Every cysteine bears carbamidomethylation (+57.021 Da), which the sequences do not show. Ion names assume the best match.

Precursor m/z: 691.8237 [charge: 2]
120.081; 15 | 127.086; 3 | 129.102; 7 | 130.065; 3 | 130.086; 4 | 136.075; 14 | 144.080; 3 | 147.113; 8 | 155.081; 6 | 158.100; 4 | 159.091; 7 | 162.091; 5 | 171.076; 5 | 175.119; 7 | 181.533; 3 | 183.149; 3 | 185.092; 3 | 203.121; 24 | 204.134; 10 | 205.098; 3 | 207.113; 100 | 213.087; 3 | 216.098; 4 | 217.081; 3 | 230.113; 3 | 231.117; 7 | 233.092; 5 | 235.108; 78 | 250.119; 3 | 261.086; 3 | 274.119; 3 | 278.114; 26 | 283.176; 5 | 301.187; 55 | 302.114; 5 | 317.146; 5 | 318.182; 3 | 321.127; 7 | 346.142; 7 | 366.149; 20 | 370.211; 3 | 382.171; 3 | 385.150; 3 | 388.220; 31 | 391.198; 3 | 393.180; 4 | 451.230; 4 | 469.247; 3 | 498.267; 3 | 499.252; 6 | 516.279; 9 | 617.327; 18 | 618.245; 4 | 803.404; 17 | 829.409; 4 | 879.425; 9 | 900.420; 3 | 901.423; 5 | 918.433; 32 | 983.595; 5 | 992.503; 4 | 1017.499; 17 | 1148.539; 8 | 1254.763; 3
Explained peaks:
ion	m/z
immonium F	120.081
int(PG-CO)	127.086
y1-H2O	129.102
y1-NH3	130.086
y1	147.113
int(PG)	155.081
immonium W	159.091
int(SP)	185.092
int(MV-CO)	203.121
y2	204.134
a2	207.113
int(QS)	216.098
int(TQ)	230.113
int(MV)	231.117
b2	235.108
int(N[Deamidated]W-CO)	274.119
y3-H2O	283.176
y3	301.187
int(N[Deamidated]W)	302.114
int(TQS)	317.146
int(MVN[Deamidated])	346.142
b3	366.149
y4-H2O	370.211
y4	388.220
y5-H2O	498.267
y5-NH3	499.252
y5	516.279
y6	617.327
y7	803.404
y8-H2O	900.420
y8	918.433
y9	1017.499
y10	1148.539
Top hit: SFMVN[Deamidated]WTQSPGK (very high, 99%)
Modifications: deamidation on N5; Mass error: -0.6 ppm; Matched intensity: 77%; Bond coverage: 10 of 11; Protein match: Collagen alpha-1(XIV) chain (Col14a1, Q80X19); Species: Mus musculus; Measured neutral mass: 1381.633 Da; Order not shown by the fragments: S1-F2

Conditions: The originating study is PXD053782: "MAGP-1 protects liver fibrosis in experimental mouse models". This one is from Mus musculus. Conditions of this sample: material: liver extracellular matrix scaffold; genotype: wild type (Mfap2+/+ littermate); treatment: carbon tetrachloride (CCl4) injection; time: 8 weeks of CCl4; extract: decellularized insoluble matrix, in-solution digest. Peptides were produced with trypsin as the protease. Instrument: LTQ Orbitrap Elite (fragmentation by HCD).